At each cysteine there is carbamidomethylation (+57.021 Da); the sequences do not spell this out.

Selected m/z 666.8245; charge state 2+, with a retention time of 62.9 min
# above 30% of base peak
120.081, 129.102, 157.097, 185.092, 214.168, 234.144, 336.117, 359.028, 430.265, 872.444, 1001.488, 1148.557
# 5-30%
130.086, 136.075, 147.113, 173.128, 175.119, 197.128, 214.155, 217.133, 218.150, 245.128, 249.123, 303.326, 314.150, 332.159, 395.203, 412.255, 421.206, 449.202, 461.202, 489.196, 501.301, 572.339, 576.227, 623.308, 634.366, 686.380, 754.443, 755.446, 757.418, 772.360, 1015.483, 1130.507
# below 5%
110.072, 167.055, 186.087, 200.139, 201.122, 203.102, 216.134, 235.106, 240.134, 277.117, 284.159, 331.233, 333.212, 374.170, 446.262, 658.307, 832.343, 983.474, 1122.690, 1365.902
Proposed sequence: SPFEDANAAPVSK
Probability: 99%
Mass error: -1.0 ppm
Backbone bonds with an ion: 12 of 12
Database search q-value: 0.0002
Neutral mass: 1331.634 Da
Order taken from the database: none
Ions assigned: imm. F = 120.08 | y1-H2O+ = 129.10 | y1-NH3+ = 130.09 | y1+ = 147.11 | a2+ = 157.10 | b2+ = 185.09 | int AN = 186.09 | int PV = 197.13 | y2-H2O+ = 216.13 | int PF-CO = 217.13 | y2+ = 234.14 | int AAP = 240.13 | int PF = 245.13 | int FE-CO = 249.12 | int FE = 277.12 | int PVS = 284.16 | b3-H2O+ = 314.15 | b3+ = 332.16 | y3+ = 333.21 | int PFE = 374.17 | y4-H2O+ = 412.26 | y4+ = 430.27 | b4+ = 461.20 | int PFED = 489.20 | y5+ = 501.30 | y6+ = 572.34 | b5+ = 576.23 | y12++ = 623.31 | precursor-NH3++ = 658.31 | y7+ = 686.38 | y8+ = 757.42 | b8+ = 832.34 | y9+ = 872.44 | y10-H2O+ = 983.47 | y10+ = 1001.49 | y11+ = 1148.56

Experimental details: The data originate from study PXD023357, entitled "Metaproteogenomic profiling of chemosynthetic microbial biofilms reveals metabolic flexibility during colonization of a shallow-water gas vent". Sample conditions: organism: microbial mat metagenome (Epsilon- and Gammaproteobacteria); material: filamentous microbial biofilm; setting: shallow-water marine gas vent, about 3 m depth; extract: total protein, Laemmli buffer and urea, in-gel trypsin digest; method: label-free nanoLC-MS/MS, C18, Q Exactive HF, data-dependent acquisition. Digestion was done with trypsin.